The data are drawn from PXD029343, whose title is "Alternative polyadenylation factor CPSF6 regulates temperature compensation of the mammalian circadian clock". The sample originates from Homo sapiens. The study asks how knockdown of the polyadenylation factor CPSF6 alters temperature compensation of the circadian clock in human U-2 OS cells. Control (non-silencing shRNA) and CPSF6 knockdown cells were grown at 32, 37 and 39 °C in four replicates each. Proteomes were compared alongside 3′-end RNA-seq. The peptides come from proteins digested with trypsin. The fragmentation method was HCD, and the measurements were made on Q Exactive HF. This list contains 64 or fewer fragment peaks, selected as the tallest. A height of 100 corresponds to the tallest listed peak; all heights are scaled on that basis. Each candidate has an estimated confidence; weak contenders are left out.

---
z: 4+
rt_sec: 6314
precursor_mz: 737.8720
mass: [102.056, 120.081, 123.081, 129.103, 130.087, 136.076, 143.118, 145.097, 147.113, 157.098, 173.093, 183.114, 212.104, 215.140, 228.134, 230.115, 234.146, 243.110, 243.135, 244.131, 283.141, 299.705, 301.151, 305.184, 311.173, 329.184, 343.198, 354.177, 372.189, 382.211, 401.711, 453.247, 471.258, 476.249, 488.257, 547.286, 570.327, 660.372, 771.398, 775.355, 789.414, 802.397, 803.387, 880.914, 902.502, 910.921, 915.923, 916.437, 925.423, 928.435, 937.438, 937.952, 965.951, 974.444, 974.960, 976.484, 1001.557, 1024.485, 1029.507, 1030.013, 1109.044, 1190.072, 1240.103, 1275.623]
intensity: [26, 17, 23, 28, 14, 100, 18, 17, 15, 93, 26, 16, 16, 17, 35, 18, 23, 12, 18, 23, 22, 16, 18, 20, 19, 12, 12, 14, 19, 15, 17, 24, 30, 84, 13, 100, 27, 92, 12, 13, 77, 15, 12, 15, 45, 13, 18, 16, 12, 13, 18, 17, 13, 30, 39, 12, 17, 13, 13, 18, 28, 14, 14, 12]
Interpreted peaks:
y1 +K	147.113
y2 +S	234.146
y3 +A	305.184
y5 +GN	476.249
y6 +A	547.286
y7 +L	660.372
y8 +E	789.414
y9 +L	902.502
y10 +V	1001.557
y17²⁺	937.438
y19²⁺ +AI	1029.507
y22²⁺ +YSA	1190.072
b2 +VG	157.098
b3 +A	228.134
b4 +T	329.184
b6 +AA	471.258
b7 +V	570.327
y1-NH3	130.087
y5-NH3²⁺	230.115
y8-H2O	771.398
y17-H2O²⁺	928.435
b4-H2O	311.173
b5-H2O	382.211
b6-H2O	453.247
a2	129.103
int. AT-CO	145.097
int. AT	173.093
int. LT	215.140
int. AGN	243.110
int. LE	243.135
int. ATA	244.131
int. GATA	301.151
int. TAAV	343.198
immonium E	102.056
immonium Y	136.076
y19²⁺+i	1030.013
Peptide call: VGATAAVYSAAILEYLTAEVLELAGNASK, carrying an iron(III) ion in place of three protons (+52.911 Da) at an undetermined site
Match probability: 0.90
Neutral mass: 2947.459 Da